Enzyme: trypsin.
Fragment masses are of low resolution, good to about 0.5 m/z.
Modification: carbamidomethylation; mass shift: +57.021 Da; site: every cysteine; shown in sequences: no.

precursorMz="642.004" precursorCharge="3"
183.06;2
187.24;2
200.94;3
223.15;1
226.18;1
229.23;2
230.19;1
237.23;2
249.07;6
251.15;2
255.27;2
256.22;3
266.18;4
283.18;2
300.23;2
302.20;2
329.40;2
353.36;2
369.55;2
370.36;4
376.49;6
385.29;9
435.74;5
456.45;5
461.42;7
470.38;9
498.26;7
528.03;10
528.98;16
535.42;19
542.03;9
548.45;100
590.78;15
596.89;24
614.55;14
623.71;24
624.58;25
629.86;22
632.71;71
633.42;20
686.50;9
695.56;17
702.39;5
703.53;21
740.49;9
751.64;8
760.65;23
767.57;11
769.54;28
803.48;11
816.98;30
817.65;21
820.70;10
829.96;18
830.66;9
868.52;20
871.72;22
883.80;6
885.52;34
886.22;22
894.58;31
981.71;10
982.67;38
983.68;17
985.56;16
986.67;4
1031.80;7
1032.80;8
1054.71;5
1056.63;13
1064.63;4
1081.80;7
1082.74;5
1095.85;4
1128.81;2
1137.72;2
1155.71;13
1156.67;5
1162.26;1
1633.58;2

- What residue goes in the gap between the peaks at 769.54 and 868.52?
  With a residue mass of 99.07, valine (V) matches the gap of 98.98.

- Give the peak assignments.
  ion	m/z
y5	632.71
y6	769.54
y6^2+	385.29
y7	868.52
y8^2+	470.38
y9	1054.71
y9^2+	528.03
y11^2+	629.86
y12^2+	695.56
y15^2+	829.96
b2	266.18
b5	535.42
b8^2+	435.74
b9	985.56
b10	1056.63
b10^2+	528.98
b11	1155.71
b13^2+	703.53
b14^2+	760.65
b15^2+	816.98
b16^2+	885.52
b16^3+	590.78
y5-H2O	614.55
y8-H2O^2+	461.42
y12-H2O^2+	686.50
b9 iso1	986.67
b11 iso1	1156.67

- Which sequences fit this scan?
  VR[+10.0083]PGDMGFDAVHLNLHK[+8.0142] (99%)

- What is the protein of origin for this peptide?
  Probable glycine dehydrogenase (decarboxylating) subunit 2 (gcvPB, A6QH79), residues 257 to 273.

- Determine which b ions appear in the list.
  b2, b5, b8, b9, b10, b11, b13, b14, b15 and b16.

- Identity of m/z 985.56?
  At m/z 985.56: b9, corresponding to the first 9 residues (VRPGDMGFD), charge 1+.